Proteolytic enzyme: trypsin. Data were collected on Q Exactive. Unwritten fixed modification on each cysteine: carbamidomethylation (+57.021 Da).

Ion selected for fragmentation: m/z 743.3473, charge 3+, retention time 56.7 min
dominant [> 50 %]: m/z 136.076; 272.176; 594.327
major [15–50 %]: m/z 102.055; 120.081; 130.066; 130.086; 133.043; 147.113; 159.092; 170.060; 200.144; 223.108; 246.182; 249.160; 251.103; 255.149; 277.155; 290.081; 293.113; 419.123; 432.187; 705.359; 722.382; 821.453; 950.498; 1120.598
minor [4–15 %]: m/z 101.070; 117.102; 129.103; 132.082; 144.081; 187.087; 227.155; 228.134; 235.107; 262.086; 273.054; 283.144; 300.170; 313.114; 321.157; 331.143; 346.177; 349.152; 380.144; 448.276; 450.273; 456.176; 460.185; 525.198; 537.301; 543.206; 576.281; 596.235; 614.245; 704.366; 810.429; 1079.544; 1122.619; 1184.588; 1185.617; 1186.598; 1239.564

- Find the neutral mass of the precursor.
  With 1.00728 as the proton mass, (m/z − 1.00728) × 3 = 2227.020 Da.

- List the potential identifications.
  LYSYEYAVCEEVQGSGFVK
ID confidence: 99%
Other possibilities: -

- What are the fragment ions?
  136.076  immonium Y
594.327  y6
705.359  y7-NH3
249.160  a2
722.382  y7
147.113  y1
120.081  immonium F
821.453  y8
290.081  int(CE)
133.043  immonium C(cam)
419.123  int(CEE)
130.086  y1-NH3
950.498  y9
246.182  y2
102.055  immonium E
223.108  int(YS-CO)
251.103  int(YS)
277.155  b2
293.113  int(YE)
262.086  int(CE-CO)
460.185  int(AVCE)
1239.564  y11
129.103  y1-H2O
450.273  y4
537.301  y5
380.144  int(SYE)
101.070  immonium Q
235.107  int(YA)
349.152  int(GSGF)
1079.544  y10
543.206  int(YSYE)
704.366  y7-H2O
346.177  b3-H2O
228.134  int(VQ)
456.176  int(YEY)
331.143  int(AVC)

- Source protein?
  Phosphatase/nucleotidase (TPE_0660, S6A320, Treponema pedis), residues 81 to 99.

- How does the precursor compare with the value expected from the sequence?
  That is an error of +2.6 ppm, since the calculated m/z is 743.3454.

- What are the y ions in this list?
  y1, y2, y4, y5, y6, y7, y8, y9, y10 and y11.